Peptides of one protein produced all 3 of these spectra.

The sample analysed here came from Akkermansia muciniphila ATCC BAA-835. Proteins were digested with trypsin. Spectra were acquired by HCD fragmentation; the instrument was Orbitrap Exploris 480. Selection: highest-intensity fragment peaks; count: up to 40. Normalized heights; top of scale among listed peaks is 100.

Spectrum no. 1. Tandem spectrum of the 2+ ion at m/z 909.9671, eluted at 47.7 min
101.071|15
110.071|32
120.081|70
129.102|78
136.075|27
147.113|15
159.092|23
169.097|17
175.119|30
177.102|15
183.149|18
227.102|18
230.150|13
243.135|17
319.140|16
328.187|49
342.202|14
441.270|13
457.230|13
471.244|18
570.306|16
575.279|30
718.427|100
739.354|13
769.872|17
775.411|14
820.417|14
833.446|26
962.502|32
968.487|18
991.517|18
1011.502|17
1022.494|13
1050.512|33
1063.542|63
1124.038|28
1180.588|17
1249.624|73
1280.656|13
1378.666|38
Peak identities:
120.081  imm. F
159.092  imm. W
175.119  y1
243.135  LE internal
328.187  b3
342.202  DIL internal
441.270  b4
471.244  DILE internal
570.306  b5
718.427  y6
833.446  y7
962.502  y8
968.487  b8-H2O
1063.542  y9
1249.624  y10
1378.666  y11
Rank 1: VDILEWTEDPVTFVR
Match confidence: 99%
Alternatives: none in contention

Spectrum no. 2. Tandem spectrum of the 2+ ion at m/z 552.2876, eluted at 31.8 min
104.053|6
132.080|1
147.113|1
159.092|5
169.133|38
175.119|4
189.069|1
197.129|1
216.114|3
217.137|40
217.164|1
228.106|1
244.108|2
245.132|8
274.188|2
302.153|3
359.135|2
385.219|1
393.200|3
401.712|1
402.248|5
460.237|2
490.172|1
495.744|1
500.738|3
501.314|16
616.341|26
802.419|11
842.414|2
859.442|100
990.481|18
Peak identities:
104.053  imm. M
159.092  imm. W
175.119  y1
189.069  MG internal
216.114  GW-CO internal
217.137  a2
244.108  GW internal
245.132  b2
274.188  y2
302.153  b3
359.135  GWD internal
385.219  y3-NH3
393.200  y6-NH3(2+)
401.712  y6(2+)
402.248  y3
490.172  MGWD internal
495.744  y8(2+)
501.314  y4
616.341  y5
802.419  y6
842.414  y7-NH3
859.442  y7
990.481  y8
Rank 1: LMGWDVQVR
Match confidence: 99%
Alternatives: none in contention

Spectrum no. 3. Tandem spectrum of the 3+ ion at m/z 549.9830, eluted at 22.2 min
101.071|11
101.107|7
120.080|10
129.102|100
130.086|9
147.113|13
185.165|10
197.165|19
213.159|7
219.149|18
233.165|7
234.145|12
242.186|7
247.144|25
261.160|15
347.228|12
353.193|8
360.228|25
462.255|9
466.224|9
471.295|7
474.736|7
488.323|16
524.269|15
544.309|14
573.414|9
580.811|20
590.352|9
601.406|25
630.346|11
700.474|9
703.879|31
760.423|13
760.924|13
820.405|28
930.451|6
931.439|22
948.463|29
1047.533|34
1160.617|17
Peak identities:
101.071  imm. Q
101.107  a1
120.080  imm. F
129.102  y1-H2O
130.086  y1-NH3
147.113  y1
185.165  VI-CO internal
213.159  VI internal
219.149  FV-CO internal
233.165  IF-CO internal
234.145  y2
242.186  b2
247.144  FV internal
261.160  IF internal
347.228  y3
353.193  y6(2+)
360.228  IFV internal
462.255  y4
466.224  y8-NH3(2+)
471.295  b4-NH3
474.736  y8(2+)
488.323  b4
524.269  y9(2+)
544.309  parent-NH3(3+)
573.414  a5
580.811  y10(2+)
590.352  y5
601.406  b5
630.346  y11(2+)
700.474  b6
703.879  y12(2+)
760.423  y13(2+)
760.924  y13(2+) 13C
820.405  y7
930.451  y8-H2O
931.439  y8-NH3
948.463  y8
1047.533  y9
1160.617  y10
Rank 1: KIFVIVQDDKDLSK
Match confidence: 99%
Alternatives: none in contention

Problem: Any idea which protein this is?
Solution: Transcription termination/antitermination protein NusA (nusA, B2UQQ4).

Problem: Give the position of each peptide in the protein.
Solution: VDILEWTEDPVTFVR (275-289), KIFVIVQDDKDLSK (308-321), LMGWDVQVR (336-344).

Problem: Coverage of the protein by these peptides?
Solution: Covered residues: 38/431 (9%).